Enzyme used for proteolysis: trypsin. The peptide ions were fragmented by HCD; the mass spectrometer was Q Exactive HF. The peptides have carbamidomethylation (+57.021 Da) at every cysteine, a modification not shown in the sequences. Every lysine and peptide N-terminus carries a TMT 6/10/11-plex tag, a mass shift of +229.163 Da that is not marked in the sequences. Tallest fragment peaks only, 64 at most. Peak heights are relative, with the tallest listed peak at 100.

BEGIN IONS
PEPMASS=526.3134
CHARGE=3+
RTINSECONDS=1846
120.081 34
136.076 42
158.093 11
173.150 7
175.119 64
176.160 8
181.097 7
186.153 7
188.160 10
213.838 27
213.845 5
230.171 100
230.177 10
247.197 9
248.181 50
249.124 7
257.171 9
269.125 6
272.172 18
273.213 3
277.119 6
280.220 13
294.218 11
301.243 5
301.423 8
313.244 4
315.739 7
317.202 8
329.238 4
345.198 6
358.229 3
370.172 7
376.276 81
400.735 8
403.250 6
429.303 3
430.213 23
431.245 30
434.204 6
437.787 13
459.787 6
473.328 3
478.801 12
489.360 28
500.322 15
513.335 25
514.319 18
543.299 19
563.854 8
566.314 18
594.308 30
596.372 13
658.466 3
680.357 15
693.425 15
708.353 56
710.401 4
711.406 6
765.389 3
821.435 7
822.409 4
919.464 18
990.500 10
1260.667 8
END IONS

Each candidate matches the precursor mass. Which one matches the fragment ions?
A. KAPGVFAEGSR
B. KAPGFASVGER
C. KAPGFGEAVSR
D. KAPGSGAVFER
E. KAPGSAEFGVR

Answer: D

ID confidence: firm, 99%
Ions assigned: 120.08 imm F, 158.09 y1-NH3, 175.12 y1, 230.17 whole tag, 294.22 b1^2, 434.20 y3-NH3, 478.80 b6^2, 514.32 b7^2, 563.85 b8^2, 658.47 b2, 765.39 y7, 822.41 y8, 919.46 y9, 990.50 y10